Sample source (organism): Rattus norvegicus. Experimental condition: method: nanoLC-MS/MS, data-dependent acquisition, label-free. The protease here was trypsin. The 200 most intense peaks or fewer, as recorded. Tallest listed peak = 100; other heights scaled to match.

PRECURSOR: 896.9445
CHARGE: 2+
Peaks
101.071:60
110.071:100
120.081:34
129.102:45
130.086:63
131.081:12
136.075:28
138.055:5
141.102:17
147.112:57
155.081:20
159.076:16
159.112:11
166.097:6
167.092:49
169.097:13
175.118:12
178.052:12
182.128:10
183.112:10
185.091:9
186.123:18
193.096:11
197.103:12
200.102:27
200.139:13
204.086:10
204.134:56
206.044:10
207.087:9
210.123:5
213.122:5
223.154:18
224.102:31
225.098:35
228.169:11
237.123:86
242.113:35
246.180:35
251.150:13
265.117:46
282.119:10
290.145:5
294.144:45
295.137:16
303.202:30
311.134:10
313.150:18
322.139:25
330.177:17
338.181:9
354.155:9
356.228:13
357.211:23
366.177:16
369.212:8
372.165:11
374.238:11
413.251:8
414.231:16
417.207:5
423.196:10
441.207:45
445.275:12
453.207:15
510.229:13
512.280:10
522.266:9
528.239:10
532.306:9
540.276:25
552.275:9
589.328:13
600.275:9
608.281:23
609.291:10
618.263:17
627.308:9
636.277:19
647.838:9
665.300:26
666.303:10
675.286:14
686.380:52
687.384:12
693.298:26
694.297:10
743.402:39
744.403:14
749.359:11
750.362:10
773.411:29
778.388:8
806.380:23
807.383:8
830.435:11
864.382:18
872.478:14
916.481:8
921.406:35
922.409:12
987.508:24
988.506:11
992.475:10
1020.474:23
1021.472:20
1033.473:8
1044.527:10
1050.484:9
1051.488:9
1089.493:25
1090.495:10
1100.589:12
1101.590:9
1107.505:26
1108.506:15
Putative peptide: TYFSH(+57.02)IDVSPGSAQVK, probability 0.60 / (+57.02)-TYFSHIDVSPGSAQVK, probability 0.10
Too few site-determining ions to place the modification firmly.
Peak identities for the leading candidate:
101.071,Imm-Q
110.071,Imm-H
120.081,Imm-F
129.102,y1-H2O
130.086,y1-NH3
136.075,Imm-Y
147.112,y1
224.102,int SPG-H2O
228.169,y2-H2O
237.123,a2
242.113,int SPG
246.180,y2
265.117,b2
313.150,int PGSA
356.228,y3-H2O
357.211,y3-NH3
374.238,y3
423.196,int H(+57.02)ID
441.207,int PGSAQ
445.275,y4
510.229,int SH(+57.02)ID
522.266,int H(+57.02)IDV
532.306,y5
540.276,int PGSAQV
589.328,y6
647.838,y12^2
665.300,a5
666.303,a5+i
675.286,b5-H2O
686.380,y7
687.384,y7+i
693.298,b5
694.297,b5+i
773.411,y8
778.388,a6
806.380,b6
807.383,b6+i
872.478,y9
921.406,b7
922.409,b7+i
987.508,y10
988.506,y10+i
992.475,a8
1020.474,b8
1021.472,b8+i
1089.493,b9-H2O
1090.495,b9-H2O+i
1100.589,y11
1101.590,y11+i
1107.505,b9
1108.506,b9+i